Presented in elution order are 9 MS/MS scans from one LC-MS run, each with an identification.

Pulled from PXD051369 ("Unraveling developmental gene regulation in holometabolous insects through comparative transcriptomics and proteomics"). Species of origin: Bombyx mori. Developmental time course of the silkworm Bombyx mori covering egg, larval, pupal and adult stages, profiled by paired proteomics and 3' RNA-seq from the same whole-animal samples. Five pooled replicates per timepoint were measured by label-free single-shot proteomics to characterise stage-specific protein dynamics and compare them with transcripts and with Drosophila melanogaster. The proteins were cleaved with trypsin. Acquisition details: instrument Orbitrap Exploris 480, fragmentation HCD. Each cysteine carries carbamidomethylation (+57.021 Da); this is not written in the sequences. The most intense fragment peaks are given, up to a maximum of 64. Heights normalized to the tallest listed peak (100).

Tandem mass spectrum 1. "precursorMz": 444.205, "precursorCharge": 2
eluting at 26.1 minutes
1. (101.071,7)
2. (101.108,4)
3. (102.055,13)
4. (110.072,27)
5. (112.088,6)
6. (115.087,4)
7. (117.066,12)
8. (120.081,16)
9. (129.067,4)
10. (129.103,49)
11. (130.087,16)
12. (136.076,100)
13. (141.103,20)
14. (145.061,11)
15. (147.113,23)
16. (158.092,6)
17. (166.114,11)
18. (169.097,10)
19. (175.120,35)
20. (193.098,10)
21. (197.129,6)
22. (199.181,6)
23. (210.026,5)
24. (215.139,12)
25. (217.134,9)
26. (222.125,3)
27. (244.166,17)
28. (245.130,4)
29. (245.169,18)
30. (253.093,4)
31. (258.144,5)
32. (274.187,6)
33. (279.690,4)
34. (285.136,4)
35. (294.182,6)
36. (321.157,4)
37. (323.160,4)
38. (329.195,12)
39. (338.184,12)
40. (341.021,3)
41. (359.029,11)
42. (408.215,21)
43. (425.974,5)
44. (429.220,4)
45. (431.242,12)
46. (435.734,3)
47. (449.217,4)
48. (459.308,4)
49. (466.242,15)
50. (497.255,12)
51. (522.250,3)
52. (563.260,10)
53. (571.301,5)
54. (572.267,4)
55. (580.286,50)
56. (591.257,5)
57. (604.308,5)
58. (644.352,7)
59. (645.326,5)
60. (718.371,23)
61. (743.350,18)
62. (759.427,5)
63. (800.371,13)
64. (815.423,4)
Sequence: SGYNQYR 99%
Calculated mass: 886.3933 Da; Share of listed intensity explained: 39%; Observed mass: 886.395 Da
Fragment ions: 101.071 = immonium Q; 112.088 = immonium R-NH3; 117.066 = a2+; 136.076 = immonium Y; 145.061 = b2+; 158.092 = y1-NH3+; 175.120 = y1+; 321.157 = y2-NH3+; 338.184 = y2+; 449.217 = y3-NH3+; 466.242 = y3+; 563.260 = y4-NH3+; 580.286 = y4+; 743.350 = y5+; 800.371 = y6+

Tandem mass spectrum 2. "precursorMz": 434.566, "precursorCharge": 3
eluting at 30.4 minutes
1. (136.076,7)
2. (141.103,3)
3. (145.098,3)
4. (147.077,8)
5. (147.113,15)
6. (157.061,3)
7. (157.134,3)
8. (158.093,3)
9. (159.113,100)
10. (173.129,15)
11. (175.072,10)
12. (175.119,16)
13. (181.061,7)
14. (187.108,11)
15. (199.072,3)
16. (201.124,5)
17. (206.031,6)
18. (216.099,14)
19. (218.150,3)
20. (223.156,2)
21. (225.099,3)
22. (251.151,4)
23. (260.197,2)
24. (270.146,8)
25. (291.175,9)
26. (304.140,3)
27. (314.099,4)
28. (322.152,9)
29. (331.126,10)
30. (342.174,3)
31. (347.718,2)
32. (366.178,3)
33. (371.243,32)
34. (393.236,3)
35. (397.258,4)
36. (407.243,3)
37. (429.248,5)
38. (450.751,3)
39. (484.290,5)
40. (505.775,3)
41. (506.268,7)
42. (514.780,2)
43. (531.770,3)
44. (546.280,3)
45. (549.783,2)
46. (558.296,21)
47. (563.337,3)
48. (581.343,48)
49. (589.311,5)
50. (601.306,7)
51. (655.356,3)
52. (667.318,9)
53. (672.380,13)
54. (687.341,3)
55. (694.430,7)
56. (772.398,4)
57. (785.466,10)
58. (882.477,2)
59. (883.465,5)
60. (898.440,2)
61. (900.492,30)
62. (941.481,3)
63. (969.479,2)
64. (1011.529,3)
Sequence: SVSQDLSRPNAK 99%
Calculated mass: 1300.6735 Da; Share of listed intensity explained: 49%; Observed mass: 1300.676 Da
Fragment ions: 147.113 = y1+; 159.113 = a2+; 187.108 = b2+; 201.124 = y2-NH3+; 216.099 = internal-SQ; 218.150 = y2+; 331.126 = internal-SQD; 393.236 = y7++; 429.248 = y4+; 450.751 = y8++; 505.775 = y9-H2O++; 506.268 = y9-NH3++; 514.780 = y9++; 549.783 = y10-NH3++; 558.296 = y10++; 655.356 = y6-NH3+; 672.380 = y6+; 785.466 = y7+; 882.477 = y8-H2O+; 883.465 = y8-NH3+; 900.492 = y8+; 1011.529 = y9-NH3+

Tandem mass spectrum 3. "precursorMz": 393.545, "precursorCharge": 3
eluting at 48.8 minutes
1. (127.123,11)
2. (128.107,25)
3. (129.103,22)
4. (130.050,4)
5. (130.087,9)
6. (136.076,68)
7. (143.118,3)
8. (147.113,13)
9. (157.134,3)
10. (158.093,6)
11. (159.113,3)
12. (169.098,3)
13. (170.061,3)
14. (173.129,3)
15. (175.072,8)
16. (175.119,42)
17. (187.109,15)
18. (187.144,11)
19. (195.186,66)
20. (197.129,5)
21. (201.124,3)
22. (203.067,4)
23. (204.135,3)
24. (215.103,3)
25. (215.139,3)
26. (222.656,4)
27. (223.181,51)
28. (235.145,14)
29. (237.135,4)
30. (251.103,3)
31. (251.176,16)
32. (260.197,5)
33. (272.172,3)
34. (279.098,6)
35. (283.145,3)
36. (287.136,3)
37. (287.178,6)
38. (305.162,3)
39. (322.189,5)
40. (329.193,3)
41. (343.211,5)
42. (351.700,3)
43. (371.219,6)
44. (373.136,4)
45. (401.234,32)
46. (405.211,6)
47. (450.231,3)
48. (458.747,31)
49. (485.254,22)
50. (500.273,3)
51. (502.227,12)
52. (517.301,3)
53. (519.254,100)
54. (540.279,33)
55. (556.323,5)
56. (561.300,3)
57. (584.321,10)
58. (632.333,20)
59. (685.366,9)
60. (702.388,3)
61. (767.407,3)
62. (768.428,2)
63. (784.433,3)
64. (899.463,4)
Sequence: VYDVEELRR 99%
Calculated mass: 1177.6091 Da; Share of listed intensity explained: 33%; Observed mass: 1177.613 Da
Fragment ions: 136.076 = immonium Y; 158.093 = y1-NH3+; 175.119 = y1+; 222.656 = y3++; 235.145 = a2+; 287.178 = y4++; 351.700 = y5++; 401.234 = y6++; 450.231 = y7-NH3++; 458.747 = y7++; 540.279 = y8++; 556.323 = y4-NH3+; 685.366 = y5-NH3+; 702.388 = y5+; 784.433 = y6-NH3+; 899.463 = y7-NH3+

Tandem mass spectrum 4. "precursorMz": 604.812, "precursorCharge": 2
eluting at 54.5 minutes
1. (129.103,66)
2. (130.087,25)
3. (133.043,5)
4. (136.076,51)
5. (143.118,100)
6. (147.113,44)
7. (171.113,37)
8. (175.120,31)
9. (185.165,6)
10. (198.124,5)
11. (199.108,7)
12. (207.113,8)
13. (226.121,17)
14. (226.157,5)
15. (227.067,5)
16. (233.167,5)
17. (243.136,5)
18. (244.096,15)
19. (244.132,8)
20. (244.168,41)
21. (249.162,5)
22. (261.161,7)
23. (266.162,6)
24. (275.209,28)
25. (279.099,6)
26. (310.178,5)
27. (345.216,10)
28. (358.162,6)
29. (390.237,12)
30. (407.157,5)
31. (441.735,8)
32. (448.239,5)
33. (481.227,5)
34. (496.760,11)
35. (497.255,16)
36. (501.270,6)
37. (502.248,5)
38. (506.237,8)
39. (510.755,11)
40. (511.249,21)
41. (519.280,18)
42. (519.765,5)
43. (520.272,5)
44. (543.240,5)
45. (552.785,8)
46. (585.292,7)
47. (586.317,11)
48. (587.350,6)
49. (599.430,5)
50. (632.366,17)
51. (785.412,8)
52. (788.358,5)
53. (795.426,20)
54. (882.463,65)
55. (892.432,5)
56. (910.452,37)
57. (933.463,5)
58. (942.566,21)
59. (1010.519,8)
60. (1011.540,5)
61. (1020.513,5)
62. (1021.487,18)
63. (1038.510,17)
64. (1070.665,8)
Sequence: GLQDYIEDKK 99%
Calculated mass: 1207.6085 Da; Share of listed intensity explained: 58%; Observed mass: 1207.609 Da
Fragment ions: 129.103 = y1-H2O+; 130.087 = y1-NH3+; 136.076 = immonium Y; 143.118 = a2+; 147.113 = y1+; 171.113 = b2+; 243.136 = internal-IE; 244.132 = internal-DK; 275.209 = y2+; 279.099 = internal-DY; 358.162 = internal-IED; 390.237 = y3+; 407.157 = internal-QDY; 501.270 = y4-H2O+; 502.248 = y4-NH3+; 510.755 = y8-H2O++; 511.249 = y8-NH3++; 519.280 = y4+; 519.765 = y8++; 632.366 = y5+; 795.426 = y6+; 910.452 = y7+; 1020.513 = y8-H2O+; 1021.487 = y8-NH3+; 1038.510 = y8+

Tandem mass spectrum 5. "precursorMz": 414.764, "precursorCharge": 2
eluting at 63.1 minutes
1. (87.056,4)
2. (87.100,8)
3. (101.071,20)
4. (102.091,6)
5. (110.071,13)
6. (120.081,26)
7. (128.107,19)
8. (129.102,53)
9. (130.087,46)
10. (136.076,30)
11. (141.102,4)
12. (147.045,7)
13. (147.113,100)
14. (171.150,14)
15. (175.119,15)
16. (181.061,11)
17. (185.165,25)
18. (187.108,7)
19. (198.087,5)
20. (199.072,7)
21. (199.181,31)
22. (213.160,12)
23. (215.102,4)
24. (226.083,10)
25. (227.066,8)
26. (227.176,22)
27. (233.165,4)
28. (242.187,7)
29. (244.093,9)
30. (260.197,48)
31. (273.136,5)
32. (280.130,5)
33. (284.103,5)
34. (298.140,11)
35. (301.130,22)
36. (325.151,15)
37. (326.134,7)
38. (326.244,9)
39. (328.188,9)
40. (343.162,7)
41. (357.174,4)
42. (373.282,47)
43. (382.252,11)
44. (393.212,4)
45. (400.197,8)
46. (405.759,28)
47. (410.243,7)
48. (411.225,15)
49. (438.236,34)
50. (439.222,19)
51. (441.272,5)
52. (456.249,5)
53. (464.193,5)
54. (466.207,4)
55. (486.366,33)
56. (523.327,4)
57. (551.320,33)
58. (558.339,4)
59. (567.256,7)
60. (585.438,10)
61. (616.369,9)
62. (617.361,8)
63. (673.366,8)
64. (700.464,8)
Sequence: QDVILIK 99%
Calculated mass: 827.5117 Da; Share of listed intensity explained: 68%; Observed mass: 827.513 Da
Fragment ions: 101.071 = a1+; 129.102 = y1-H2O+; 130.087 = y1-NH3+; 147.113 = y1+; 185.165 = internal-VI-CO; 187.108 = internal-DV-CO; 199.181 = internal-IL-CO; 213.160 = internal-VI; 215.102 = internal-DV; 226.083 = b2-H2O+; 227.066 = b2-NH3+; 227.176 = internal-IL; 242.187 = y2-H2O+; 244.093 = b2+; 260.197 = y2+; 325.151 = b3-H2O+; 326.134 = b3-NH3+; 326.244 = internal-VIL; 328.188 = internal-DVI; 343.162 = b3+; 373.282 = y3+; 405.759 = precursor-H2O++; 438.236 = b4-H2O+; 439.222 = b4-NH3+; 441.272 = internal-DVIL; 456.249 = b4+; 486.366 = y4+; 551.320 = b5-H2O+; 585.438 = y5+; 700.464 = y6+

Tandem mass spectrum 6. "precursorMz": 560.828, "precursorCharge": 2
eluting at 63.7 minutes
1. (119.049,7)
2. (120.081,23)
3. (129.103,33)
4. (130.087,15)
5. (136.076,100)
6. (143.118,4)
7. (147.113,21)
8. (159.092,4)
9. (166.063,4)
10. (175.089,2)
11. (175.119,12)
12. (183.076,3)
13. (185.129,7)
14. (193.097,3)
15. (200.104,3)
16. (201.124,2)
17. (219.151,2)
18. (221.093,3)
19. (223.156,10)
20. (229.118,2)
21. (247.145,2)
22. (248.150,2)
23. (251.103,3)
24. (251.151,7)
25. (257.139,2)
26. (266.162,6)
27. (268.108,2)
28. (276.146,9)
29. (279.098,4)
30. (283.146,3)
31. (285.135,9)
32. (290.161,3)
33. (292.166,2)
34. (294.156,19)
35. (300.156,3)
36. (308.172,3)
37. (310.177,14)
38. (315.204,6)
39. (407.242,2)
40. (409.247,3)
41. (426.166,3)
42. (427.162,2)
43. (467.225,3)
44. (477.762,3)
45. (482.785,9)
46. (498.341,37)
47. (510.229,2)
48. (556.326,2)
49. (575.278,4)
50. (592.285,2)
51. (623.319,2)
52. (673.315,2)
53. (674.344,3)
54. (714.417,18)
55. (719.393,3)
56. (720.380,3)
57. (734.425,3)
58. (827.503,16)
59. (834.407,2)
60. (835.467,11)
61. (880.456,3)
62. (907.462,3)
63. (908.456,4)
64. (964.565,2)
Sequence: GVHITDPILR 99%
Calculated mass: 1119.6400 Da; Share of listed intensity explained: 34%; Observed mass: 1119.641 Da
Fragment ions: 129.103 = a2+; 175.119 = y1+; 266.162 = a3+; 276.146 = b3-H2O+; 294.156 = b3+; 407.242 = b4+; 467.225 = internal-HITD; 482.785 = y8++; 498.341 = y4+; 623.319 = b6+; 714.417 = y6+; 720.380 = b7+; 827.503 = y7+; 964.565 = y8+

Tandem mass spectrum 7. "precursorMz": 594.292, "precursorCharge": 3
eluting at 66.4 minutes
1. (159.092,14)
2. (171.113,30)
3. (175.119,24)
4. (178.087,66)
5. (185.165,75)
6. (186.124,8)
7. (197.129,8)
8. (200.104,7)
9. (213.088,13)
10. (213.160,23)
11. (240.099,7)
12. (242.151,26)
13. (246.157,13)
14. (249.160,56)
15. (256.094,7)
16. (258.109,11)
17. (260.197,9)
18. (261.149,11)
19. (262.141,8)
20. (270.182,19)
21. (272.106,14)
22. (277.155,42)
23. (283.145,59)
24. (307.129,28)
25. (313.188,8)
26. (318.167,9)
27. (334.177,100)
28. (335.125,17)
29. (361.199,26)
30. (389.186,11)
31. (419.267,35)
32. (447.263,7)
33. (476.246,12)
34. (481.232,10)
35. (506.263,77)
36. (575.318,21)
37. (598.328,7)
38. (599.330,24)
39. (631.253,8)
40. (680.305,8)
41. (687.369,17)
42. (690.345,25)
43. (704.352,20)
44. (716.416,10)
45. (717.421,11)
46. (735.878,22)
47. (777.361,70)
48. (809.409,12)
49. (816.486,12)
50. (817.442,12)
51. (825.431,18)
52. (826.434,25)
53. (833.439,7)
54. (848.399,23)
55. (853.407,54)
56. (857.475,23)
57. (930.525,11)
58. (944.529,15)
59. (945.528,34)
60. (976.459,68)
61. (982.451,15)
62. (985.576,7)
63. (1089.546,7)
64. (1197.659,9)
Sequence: YLTEKYEYDVTEAR with an M+1 precursor 90%
Calculated mass: 1778.8363 Da; Share of listed intensity explained: 18%; Observed mass: 1779.854 Da (M+1 peak)
Fragment ions: 175.119 = y1+; 246.157 = y2+; 249.160 = a2+; 277.155 = b2+; 476.246 = y4+; 575.318 = y5+; 690.345 = y6+; 853.407 = y7+; 982.451 = y8+

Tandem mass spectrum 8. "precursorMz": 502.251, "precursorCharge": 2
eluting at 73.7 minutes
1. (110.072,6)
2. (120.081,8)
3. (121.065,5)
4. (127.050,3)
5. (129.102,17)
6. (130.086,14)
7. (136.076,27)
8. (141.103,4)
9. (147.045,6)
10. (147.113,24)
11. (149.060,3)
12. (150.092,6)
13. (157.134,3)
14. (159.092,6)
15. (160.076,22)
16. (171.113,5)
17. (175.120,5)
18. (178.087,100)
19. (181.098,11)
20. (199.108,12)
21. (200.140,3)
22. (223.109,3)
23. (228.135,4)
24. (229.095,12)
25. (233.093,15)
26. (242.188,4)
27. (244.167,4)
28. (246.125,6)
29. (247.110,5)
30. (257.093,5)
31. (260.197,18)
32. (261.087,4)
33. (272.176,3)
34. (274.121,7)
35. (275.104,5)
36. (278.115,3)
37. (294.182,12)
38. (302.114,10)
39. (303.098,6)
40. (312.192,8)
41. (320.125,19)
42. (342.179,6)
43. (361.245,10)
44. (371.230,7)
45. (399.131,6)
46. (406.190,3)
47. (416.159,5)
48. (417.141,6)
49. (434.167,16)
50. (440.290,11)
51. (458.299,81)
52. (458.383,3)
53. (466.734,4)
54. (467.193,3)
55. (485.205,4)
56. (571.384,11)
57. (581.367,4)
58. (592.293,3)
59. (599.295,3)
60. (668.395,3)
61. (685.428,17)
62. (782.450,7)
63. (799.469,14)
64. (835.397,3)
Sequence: APWMEELK 90%
Calculated mass: 1002.4845 Da; Share of listed intensity explained: 15%; Observed mass: 1002.487 Da
Fragment ions: 129.102 = y1-H2O+; 130.086 = y1-NH3+; 141.103 = a2+; 147.113 = y1+; 159.092 = immonium W; 242.188 = y2-H2O+; 260.197 = y2+; 371.230 = y3-H2O+; 466.734 = y7++; 835.397 = y6+

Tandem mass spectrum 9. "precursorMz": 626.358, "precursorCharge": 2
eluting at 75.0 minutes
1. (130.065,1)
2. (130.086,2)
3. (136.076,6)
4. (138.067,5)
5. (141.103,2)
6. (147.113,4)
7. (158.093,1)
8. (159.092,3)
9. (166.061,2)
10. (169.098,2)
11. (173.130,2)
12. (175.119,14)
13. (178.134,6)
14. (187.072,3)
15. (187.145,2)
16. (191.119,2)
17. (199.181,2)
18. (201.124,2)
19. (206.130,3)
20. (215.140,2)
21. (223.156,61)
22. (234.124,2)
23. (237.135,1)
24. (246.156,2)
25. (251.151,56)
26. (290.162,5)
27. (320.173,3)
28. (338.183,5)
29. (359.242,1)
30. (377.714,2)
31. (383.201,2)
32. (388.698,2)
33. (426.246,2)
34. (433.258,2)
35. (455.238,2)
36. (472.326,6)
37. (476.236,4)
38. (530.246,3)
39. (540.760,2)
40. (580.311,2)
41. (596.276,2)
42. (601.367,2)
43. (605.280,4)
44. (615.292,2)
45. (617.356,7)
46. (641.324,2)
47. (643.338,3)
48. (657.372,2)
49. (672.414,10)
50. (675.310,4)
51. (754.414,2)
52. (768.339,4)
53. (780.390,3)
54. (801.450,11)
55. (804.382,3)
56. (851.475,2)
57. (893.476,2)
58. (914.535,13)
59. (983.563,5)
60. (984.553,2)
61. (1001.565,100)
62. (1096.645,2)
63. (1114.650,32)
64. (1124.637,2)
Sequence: HLSLEAELIAR 99%
Calculated mass: 1250.6983 Da; Share of listed intensity explained: 74%; Observed mass: 1250.701 Da
Fragment ions: 158.093 = y1-NH3+; 173.130 = internal-LS-CO; 175.119 = y1+; 201.124 = internal-LS; 223.156 = a2+; 246.156 = y2+; 251.151 = b2+; 320.173 = b3-H2O+; 338.183 = b3+; 359.242 = y3+; 433.258 = b4-H2O+; 472.326 = y4+; 580.311 = b5+; 601.367 = y5+; 617.356 = precursor-H2O++; 780.390 = b7+; 801.450 = y7+; 893.476 = b8+; 914.535 = y8+; 983.563 = y9-H2O+; 1001.565 = y9+; 1096.645 = y10-H2O+; 1114.650 = y10+